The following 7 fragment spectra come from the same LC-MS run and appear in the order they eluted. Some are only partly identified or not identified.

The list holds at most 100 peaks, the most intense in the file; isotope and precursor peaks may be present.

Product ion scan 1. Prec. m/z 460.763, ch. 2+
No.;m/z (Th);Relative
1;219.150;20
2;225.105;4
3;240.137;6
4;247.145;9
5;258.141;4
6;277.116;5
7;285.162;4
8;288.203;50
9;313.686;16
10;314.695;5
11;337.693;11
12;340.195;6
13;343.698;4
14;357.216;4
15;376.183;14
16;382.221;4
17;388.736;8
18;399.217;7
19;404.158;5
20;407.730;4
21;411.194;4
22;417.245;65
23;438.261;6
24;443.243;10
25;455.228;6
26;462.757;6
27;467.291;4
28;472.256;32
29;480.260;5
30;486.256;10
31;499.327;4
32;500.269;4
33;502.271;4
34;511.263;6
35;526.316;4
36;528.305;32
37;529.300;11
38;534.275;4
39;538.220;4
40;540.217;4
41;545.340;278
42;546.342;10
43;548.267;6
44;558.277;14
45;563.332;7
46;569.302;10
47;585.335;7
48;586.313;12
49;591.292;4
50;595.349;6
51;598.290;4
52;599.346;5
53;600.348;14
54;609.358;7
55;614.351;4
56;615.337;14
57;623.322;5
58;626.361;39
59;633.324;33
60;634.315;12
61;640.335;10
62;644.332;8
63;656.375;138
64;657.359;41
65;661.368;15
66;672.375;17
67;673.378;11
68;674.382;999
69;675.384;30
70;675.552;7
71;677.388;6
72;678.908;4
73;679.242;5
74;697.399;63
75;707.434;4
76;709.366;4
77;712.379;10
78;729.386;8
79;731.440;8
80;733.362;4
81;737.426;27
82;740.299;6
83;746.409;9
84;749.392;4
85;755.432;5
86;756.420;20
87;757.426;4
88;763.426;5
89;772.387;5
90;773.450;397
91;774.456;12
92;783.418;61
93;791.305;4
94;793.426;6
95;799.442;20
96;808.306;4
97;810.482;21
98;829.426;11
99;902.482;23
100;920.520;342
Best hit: FVEKEIR
Posterior probability: 0.99
Also possible: -
Elemental formula: C42H69N11O12; Share of listed intensity explained: 76%; Observed mass: 919.511 Da
Annotated peaks:
y(5) 674.382
y(6) 773.450
parent 920.520
y(4) 545.340
y(5)-H2O 656.375
y(3) 417.245
y(2) 288.203
y(5)-NH3 657.359
b(5) 633.324
y(5) 13C 675.384
y(6)-NH3 756.420
a(2) 219.150
b(3) 376.183
y(6) 13C 774.456
y(5)++ 337.693
int. VEKE 486.256
y(4) 13C 546.342
b(6) 746.409
b(2) 247.145
b(6)-NH3 729.386
y(6)-NH3 13C 757.426
int. EKEI 500.269

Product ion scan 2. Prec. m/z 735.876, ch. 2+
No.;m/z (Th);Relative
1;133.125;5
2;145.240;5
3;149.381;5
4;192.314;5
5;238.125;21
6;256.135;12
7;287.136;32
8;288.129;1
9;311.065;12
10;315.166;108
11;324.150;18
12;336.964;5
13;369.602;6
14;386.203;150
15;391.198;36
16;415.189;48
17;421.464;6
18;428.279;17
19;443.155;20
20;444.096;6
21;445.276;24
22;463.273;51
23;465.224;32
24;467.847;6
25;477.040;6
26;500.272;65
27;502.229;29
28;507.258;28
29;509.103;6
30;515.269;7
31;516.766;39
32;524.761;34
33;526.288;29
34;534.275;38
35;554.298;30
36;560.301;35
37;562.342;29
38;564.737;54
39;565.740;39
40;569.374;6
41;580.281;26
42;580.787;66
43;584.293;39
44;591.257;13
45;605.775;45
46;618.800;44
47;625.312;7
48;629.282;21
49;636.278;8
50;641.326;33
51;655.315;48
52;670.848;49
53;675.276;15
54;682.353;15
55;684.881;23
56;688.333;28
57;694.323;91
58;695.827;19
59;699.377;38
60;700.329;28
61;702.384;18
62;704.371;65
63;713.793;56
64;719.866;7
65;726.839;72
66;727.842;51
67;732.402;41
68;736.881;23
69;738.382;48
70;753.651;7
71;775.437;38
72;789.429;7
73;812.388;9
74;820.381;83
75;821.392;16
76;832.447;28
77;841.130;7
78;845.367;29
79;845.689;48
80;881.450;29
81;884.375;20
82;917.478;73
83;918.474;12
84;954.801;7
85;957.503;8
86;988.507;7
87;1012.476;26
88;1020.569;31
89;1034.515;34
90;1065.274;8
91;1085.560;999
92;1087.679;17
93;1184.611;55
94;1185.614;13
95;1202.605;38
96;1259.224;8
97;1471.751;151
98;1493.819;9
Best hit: ASGAVPASQAADGLGAK
Posterior probability: 0.90
Also possible: -
Elemental formula: C61H103N19O23; Share of listed intensity explained: 42%; Observed mass: 1469.737 Da
Annotated peaks:
y(12) 1085.560
b(5) 386.203
int. SGAV 315.166
y(10) 917.478
y(13) 1184.611
y(13)-NH3++ 584.293
y(12)-H2O++ 534.275
y(6) 560.301
b(8) 641.326
b(4) 287.136
b(7) 554.298
y(5) 445.276
y(8) 702.384
y(13) 13C 1185.614
y(10) 13C 918.474
y(11) 988.507

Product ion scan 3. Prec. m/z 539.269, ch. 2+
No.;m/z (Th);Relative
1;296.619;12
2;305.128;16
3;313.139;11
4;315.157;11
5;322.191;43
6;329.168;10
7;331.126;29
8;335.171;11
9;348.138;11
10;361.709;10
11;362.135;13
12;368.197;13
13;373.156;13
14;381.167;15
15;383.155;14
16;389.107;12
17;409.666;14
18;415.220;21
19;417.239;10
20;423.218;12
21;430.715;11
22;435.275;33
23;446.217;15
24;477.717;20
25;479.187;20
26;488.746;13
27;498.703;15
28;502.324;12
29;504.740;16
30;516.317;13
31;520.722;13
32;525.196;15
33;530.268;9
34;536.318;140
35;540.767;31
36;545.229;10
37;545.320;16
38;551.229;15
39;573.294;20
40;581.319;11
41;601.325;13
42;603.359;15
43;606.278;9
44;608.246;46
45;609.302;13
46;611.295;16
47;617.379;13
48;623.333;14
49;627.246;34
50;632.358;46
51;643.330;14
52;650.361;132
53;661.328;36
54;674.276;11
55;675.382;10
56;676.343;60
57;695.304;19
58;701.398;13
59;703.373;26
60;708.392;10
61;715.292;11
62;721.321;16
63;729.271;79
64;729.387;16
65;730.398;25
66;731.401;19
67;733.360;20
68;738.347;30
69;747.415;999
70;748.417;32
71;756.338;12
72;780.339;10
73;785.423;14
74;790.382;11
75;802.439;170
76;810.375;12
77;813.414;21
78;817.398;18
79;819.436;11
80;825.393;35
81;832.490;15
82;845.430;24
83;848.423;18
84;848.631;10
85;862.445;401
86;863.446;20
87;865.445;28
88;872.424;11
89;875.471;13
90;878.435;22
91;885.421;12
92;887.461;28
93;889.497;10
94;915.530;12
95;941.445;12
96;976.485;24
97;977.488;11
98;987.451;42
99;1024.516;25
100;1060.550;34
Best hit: TNDPNTLFR
Posterior probability: 0.99
Also possible: -
Elemental formula: C46H72N14O16; Share of listed intensity explained: 57%; Observed mass: 1076.523 Da
Annotated peaks:
y(6) 747.415
y(7) 862.445
y(4) 536.318
y(5) 650.361
y(5)-H2O 632.358
y(2) 322.191
y(3) 435.275
y(6) 13C 748.417
b(7)-H2O 738.347
b(3) 331.126
y(6)-NH3 730.398
y(8) 976.485
y(7)-NH3 845.430
y(7) 13C 863.446
y(6)-NH3 13C 731.401
b(5)-NH3 525.196
y(8)++ 488.746
b(8)-H2O 885.421
y(7)-NH3++ 423.218
y(8) 13C 977.488
parent-H2O++ 530.268

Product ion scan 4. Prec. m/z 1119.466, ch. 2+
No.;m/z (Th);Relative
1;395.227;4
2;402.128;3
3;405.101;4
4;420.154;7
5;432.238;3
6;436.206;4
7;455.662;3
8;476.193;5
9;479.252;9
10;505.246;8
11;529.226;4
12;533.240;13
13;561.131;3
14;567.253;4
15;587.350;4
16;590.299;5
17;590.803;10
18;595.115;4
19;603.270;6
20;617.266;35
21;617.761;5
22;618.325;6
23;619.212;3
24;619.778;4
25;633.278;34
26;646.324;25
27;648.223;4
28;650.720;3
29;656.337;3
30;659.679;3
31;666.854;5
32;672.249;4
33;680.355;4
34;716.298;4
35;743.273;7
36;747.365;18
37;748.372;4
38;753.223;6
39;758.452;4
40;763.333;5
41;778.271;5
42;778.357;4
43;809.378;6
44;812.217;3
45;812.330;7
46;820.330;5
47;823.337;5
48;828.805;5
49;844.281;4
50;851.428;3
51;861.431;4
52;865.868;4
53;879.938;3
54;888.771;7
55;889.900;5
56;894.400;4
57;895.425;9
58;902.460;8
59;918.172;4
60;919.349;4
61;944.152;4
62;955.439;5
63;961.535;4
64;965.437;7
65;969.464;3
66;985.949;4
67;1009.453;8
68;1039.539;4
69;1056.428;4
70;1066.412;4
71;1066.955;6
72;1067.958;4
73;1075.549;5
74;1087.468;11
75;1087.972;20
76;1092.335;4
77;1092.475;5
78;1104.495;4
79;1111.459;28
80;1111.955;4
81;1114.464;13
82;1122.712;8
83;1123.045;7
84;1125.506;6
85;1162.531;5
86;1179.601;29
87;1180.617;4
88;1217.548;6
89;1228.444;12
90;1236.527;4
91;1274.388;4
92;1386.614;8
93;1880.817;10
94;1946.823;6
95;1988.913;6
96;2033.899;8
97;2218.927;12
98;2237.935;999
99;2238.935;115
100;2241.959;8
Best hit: GM[+15.9949]SQLITM[+15.9949]AC[+57.0215]GSC[+57.0215]SNENAFK
Posterior probability: 0.60
Also possible: -
Observed mass: 2236.917 Da
Annotated peaks:
parent 2237.935
parent 13C 2238.935
b(6) 646.324
parent-CH4SO++ 13C 1087.972
b(7) 747.365
b(5) 533.240
parent-CH4SO++ 1087.468
y(4) 479.252
a(5) 505.246
y(18) 2033.899
b(9) 965.437
b(4) 420.154
y(7) 809.378
a(6) 618.325
y(17) 1946.823
y(5)-H2O 590.299
b(7) 13C 748.372
b(8) 894.400
y(9) 1056.428

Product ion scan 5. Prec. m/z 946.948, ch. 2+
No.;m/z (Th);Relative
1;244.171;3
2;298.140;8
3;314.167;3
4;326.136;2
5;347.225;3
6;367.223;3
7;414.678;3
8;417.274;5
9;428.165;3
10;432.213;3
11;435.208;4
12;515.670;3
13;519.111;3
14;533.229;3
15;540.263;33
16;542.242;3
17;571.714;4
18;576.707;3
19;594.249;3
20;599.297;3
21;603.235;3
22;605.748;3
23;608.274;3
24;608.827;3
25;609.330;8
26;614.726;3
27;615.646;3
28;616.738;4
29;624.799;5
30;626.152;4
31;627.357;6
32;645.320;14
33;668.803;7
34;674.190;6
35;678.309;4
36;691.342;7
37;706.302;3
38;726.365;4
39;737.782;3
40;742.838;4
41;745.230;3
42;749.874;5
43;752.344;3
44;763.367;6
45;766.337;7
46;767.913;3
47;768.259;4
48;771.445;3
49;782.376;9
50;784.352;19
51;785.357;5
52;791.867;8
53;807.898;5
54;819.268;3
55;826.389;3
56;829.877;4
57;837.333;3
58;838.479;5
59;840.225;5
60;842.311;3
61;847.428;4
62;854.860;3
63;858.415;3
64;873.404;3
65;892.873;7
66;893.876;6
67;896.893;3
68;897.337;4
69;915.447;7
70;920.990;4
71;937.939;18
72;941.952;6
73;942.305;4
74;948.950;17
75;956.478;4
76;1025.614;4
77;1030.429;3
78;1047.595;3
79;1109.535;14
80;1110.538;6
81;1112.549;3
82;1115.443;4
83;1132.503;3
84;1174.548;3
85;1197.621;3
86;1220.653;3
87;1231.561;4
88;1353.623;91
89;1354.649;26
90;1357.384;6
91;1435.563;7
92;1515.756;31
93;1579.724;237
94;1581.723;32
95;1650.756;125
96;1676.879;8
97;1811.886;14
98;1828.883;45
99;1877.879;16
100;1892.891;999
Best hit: LEAPEPM[+15.9949]PSYAQM[+15.9949]LQR
Posterior probability: 0.90
Also possible: -
Elemental formula: C81H129N21O27S2; Share of listed intensity explained: 76%; Observed mass: 1891.881 Da
Annotated peaks:
parent 1892.891
y(13) 1579.724
y(14) 1650.756
y(11) 1353.623
b(5) 540.263
b(7) 784.352
parent-H2O++ 937.939
y(9) 1109.535
int. EAP 298.140
b(7)-H2O 766.337
y(11)-NH3++ 668.803
y(9) 13C 1110.538
y(5)-CH4SO 627.357
b(7) 13C 785.357
b(3) 314.167

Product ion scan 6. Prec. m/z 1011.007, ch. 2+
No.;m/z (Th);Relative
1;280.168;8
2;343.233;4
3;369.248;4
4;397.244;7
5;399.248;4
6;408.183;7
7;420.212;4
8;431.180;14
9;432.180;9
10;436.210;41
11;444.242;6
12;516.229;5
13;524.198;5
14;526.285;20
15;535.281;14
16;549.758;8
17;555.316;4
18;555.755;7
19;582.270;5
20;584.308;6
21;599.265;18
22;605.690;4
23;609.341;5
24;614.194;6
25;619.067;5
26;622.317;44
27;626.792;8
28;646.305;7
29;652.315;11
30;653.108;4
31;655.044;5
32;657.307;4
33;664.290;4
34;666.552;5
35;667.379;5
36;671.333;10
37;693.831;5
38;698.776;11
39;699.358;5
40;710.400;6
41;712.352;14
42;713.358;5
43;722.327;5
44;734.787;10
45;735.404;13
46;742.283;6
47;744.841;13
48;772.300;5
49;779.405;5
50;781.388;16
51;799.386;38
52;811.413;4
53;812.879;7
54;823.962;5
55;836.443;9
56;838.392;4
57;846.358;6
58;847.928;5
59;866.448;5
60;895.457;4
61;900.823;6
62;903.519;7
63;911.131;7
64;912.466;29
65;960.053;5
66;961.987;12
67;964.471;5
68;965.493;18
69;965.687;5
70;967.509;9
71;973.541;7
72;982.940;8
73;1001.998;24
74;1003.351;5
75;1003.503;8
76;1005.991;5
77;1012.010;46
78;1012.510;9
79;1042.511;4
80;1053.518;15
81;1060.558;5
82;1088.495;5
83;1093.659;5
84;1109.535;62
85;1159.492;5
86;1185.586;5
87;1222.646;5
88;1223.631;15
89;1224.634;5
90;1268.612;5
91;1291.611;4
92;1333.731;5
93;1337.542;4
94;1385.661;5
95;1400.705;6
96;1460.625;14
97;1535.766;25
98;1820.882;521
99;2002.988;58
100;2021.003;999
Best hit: VTPVEGSEIGSETLSVSSSR
Posterior probability: 0.90
Also possible: -
Elemental formula: C83H141N23O35; Share of listed intensity explained: 75%; Observed mass: 2019.999 Da
Annotated peaks:
parent 2021.003
y(18) 1820.882
y(11) 1109.535
y(6) 622.317
y(4) 436.210
b(8) 799.386
b(9) 912.466
parent-H2O++ 1001.998
b(5) 526.285
y(9) 965.493
int. PVEGSE 599.265
b(8)-H2O 781.388
y(5) 535.281
y(7) 735.404
y(8) 836.443
b(3)-H2O 280.168
b(4) 397.244
y(16)++ 812.879
y(12) 1222.646
b(13)-H2O 1268.612
a(4) 369.248

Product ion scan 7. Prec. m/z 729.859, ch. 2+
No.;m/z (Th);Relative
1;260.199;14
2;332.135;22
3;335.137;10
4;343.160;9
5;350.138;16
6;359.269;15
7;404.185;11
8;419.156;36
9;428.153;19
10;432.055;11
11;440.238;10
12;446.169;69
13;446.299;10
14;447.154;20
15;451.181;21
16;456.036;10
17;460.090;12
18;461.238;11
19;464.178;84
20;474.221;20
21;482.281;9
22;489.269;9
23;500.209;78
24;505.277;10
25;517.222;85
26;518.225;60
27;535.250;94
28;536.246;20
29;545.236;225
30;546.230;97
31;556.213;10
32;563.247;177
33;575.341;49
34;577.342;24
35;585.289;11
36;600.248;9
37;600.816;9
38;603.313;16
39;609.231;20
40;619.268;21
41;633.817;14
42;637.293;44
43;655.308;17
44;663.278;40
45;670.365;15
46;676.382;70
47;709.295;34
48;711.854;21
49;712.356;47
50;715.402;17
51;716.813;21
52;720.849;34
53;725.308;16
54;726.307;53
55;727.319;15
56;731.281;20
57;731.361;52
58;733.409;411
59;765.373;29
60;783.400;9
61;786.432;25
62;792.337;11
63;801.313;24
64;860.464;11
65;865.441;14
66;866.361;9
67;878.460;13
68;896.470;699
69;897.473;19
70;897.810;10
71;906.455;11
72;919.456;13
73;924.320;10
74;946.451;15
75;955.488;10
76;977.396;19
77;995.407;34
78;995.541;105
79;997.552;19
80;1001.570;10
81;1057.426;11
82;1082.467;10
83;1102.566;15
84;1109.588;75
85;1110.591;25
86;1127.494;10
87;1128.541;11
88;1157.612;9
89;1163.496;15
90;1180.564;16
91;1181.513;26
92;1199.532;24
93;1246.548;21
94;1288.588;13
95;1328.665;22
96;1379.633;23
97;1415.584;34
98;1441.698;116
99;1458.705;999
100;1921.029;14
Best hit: EGYNVYGTESVKI
Posterior probability: 0.99
Also possible: -
Elemental formula: C65H99N15O23; Share of listed intensity explained: 71%; Observed mass: 1457.703 Da
Annotated peaks:
parent 1458.705
y(8) 896.470
y(7) 733.409
b(5)-H2O 545.236
b(5) 563.247
y(9) 995.541
b(5)-NH3 546.230
a(5) 535.250
b(4) 464.178
y(10) 1109.588
y(6) 676.382
b(4)-H2O 446.169
b(6) 726.307
y(5) 575.341
b(6)-NH3 709.295
b(9)-H2O 995.407
parent-H2O++ 720.849
b(11)-H2O 1181.513
y(10) 13C 1110.591
b(11) 1199.532
int. YGTE 451.181
b(4)-NH3 447.154
y(8) 13C 897.473
b(12)-H2O++ 655.308
y(7)-H2O 715.402
b(3) 350.138
y(3) 359.269
y(2) 260.199
y(8)-H2O 878.460
y(4) 446.299
int. GYN 335.137
y(9)-H2O++ 489.269
b(8)-H2O 866.361

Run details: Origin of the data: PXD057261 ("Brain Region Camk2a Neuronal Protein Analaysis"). Sample origin: Mus musculus. Camk2a+ excitatory neurons in mice were labelled in vivo with a cell-type-specific BONCAT tool (mutant PheRS expressed under Camk2a-Cre), brain regions were dissected, and labelled nascent proteins were enriched and analysed by LC-MS. These runs compare cortex from a BONCAT transgenic mouse with a wild-type background control to identify labelled neuronal proteins. Recorded for this sample: extract: BONCAT-labelled protein enrichment (DBCO beads). The digesting enzyme was trypsin. Measurements were performed with timsTOF Pro as the instrument.